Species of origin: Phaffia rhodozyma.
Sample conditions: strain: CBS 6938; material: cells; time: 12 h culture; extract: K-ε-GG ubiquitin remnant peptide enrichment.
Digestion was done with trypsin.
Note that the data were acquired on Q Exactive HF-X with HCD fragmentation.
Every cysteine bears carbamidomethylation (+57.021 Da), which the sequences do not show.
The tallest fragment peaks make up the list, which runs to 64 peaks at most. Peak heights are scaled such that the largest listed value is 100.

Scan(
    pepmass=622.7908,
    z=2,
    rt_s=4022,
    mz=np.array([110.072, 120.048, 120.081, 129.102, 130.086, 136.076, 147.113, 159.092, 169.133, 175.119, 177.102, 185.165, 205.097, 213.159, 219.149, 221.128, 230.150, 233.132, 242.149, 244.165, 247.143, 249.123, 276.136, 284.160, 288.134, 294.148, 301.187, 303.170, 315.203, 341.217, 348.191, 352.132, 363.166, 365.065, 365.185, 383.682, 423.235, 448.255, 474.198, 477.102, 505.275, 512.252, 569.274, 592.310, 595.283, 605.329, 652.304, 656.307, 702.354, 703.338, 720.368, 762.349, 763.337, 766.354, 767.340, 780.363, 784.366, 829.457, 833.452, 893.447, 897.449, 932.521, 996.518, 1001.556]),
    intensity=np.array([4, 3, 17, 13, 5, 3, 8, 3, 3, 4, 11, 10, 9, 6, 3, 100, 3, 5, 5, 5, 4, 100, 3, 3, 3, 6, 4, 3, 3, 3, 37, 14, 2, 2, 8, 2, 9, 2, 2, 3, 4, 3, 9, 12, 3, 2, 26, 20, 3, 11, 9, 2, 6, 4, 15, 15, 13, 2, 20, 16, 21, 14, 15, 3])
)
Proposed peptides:
1. GFM[Oxidation]LQGGDFTR, 0.99
PTMs: oxidation on M3
Share of listed intensity explained: 20%
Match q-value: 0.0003
Residues the ladder does not order: G1-F2, G7-D8, F9-T10
What each peak is: 175.119 y1, 423.235 y3, 595.283 y5, 652.304 y6, 780.363 y7, 893.447 y8, 205.097 b2, 352.132 b3, 762.349 y7-H2O, 763.337 y7-NH3, 288.134 b3-CH4SO, 177.102 a2, 120.081 immonium F
Probably mixed in: TFVIQSGFAM[Oxidation]K/2 at m/z 622.82, with 147.113 y1, 249.123 b2, 294.148 y2, 348.191 b3, 365.185 y3, 512.252 y4, 569.274 y5, 656.307 y6, 784.366 y7, 897.449 y8, 996.518 y9